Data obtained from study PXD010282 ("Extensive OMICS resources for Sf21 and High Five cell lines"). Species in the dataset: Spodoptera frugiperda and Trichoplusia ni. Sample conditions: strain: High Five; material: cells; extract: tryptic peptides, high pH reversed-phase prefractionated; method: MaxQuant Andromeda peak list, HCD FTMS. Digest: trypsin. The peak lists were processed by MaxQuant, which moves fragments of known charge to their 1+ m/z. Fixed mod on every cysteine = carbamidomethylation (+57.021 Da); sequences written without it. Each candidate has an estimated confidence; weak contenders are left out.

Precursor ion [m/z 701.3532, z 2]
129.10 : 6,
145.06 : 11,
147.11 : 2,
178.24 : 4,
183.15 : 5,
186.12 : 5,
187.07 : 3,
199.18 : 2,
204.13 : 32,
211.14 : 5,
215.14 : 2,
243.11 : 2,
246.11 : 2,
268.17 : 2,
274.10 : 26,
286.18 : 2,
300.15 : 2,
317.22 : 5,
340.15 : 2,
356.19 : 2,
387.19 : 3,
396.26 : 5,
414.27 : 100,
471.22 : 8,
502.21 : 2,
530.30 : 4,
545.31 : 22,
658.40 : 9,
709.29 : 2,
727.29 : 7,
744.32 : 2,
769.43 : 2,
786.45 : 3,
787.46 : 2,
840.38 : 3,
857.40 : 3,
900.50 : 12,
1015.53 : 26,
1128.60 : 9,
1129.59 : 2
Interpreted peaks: 414.27 -> y4+, 204.13 -> y2+, 274.10 -> b3+, 1015.53 -> y9+, 545.31 -> y5+, 900.50 -> y8+, 145.06 -> b2+, 1128.60 -> y10+, 658.40 -> y6+, 471.22 -> internal LDNQ, 727.29 -> b7-NH3+, 129.10 -> y1-H2O+, 211.14 -> internal PI, 183.15 -> internal PI-CO, 317.22 -> y3+, 186.12 -> y2-H2O+, 396.26 -> y4-H2O+, 840.38 -> b8-NH3+, 187.07 -> internal GE, 387.19 -> b4+, 857.40 -> b8+, 786.45 -> y7+, 243.11 -> internal NQ, 268.17 -> internal PIG, 356.19 -> internal NQL, 147.11 -> y1+, 744.32 -> b7+, 769.43 -> y7-NH3+, 300.15 -> internal GEL, 502.21 -> b5+, 246.11 -> a3+
Sequence: SGELDNQLMPIGK
Match probability: 0.99
Other possibilities: n/a
Elemental formula: C59H100N16O21S | Calculated monoisotopic mass: 1400.6970 Da | Matched intensity: 94% | Bonds covered: 11 of 12 | Precursor neutral mass: 1400.692 Da | Order taken from the database: S1-G2